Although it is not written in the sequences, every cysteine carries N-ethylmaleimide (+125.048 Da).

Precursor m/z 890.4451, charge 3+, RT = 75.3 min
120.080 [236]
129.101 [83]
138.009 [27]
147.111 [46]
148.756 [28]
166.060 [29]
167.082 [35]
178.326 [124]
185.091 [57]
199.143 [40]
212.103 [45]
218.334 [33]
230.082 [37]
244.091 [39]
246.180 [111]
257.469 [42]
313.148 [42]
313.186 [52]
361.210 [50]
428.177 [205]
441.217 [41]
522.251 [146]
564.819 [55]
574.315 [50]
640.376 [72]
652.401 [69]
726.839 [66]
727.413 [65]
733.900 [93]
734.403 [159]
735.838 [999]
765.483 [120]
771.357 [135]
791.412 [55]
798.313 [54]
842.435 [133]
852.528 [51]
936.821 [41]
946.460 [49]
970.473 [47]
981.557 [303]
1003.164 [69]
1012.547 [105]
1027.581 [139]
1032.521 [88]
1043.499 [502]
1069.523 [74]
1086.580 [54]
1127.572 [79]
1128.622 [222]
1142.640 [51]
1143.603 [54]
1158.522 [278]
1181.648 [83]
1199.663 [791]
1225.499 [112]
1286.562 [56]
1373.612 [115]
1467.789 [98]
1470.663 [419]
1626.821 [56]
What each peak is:
147.111 → y1
246.180 → y2
361.210 → y3
574.315 → y6
946.460 → y9
1043.499 → y10
522.251 → y10++
1158.522 → y11
1286.562 → y12
1373.612 → y13
1470.663 → y14
735.838 → y14++
771.357 → y15++
652.401 → b6
765.483 → b7
852.528 → b8
981.557 → b9
1128.622 → b10
564.819 → b10++
1199.663 → b11
1626.821 → b15
129.101 → y1-H2O
726.839 → y14-H2O++
1181.648 → b11-H2O
167.082 → internal PS-H2O
185.091 → internal PS
212.103 → internal PN
244.091 → internal QD
313.148 → internal PSQ
428.177 → internal PSQD
120.080 → imm(F)
Sequence: KPIEAILSEFAPSQDPNEEAAADVK
How sure: near certain
Monoisotopic mass: 2668.3232 Da; Precursor error: -3.6 ppm; Share of listed intensity explained: 72%; Cleavages seen: 15 of 24; Neutral mass: 2668.313 Da; Stretches of unproven order: K1-I6, N17-E19

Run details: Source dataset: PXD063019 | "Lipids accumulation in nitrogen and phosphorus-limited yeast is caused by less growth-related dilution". Organisms in this study: Yarrowia lipolytica and Rhodotorula toruloides. Experimental condition: strain: IFO0880; material: cells; method: label-free data-dependent acquisition, Orbitrap Fusion Lumos. The enzyme used for digestion was trypsin. Ions fragmented via HCD.